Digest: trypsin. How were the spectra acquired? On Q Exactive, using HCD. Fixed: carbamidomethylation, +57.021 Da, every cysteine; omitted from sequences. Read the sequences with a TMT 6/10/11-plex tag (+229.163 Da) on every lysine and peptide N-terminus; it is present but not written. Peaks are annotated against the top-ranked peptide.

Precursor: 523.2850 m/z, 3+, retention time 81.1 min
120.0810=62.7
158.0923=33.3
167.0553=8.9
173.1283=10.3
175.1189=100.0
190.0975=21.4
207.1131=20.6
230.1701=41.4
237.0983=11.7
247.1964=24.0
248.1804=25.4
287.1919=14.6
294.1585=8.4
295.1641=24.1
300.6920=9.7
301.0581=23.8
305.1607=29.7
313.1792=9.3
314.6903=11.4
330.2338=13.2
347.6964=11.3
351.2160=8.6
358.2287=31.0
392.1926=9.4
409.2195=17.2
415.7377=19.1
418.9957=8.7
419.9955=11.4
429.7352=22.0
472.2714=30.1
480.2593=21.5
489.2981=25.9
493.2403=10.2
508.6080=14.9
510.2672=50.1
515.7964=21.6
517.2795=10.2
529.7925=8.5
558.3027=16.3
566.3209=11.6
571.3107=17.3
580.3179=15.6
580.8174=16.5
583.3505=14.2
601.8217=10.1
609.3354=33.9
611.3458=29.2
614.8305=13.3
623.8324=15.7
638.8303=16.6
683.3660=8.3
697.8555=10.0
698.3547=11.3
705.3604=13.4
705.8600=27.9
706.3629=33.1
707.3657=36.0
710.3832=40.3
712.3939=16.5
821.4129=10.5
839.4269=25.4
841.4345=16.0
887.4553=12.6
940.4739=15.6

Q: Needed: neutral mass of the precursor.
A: From (m/z − 1.00728) × 3 we get 1566.833 Da.

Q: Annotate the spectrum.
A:
120.08: imm. F
158.09: y1-NH3
175.12: y1
230.17: whole tag
287.19: b1
305.16: y2-NH3
314.69: b4++
330.23: a2
358.23: b2
392.19: y3-NH3
409.22: y3
429.74: b6++
472.27: b3
480.26: b7++
493.24: y4-NH3
510.27: y4
517.28: p-H2O+++
529.79: b8++
571.31: b9-H2O++
580.32: b9++
580.82: b9++ isotope
609.34: y5
611.35: b4-NH3
614.83: b10-H2O++
623.83: b10++
710.38: y6
712.39: b5-NH3
821.41: y7-H2O
839.43: y7
841.43: b6-NH3
940.47: y8

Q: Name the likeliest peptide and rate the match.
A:
  GANRTETVTSFR (confidence 99%)

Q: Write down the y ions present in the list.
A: y1, y3, y4, y5, y6, y7 and y8.

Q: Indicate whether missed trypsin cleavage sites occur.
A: The count is 1, after R4.

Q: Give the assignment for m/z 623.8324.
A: The identity of the m/z 623.8324 peak is b10++: the first 10 residues (GANRTETVTS), charge 2+.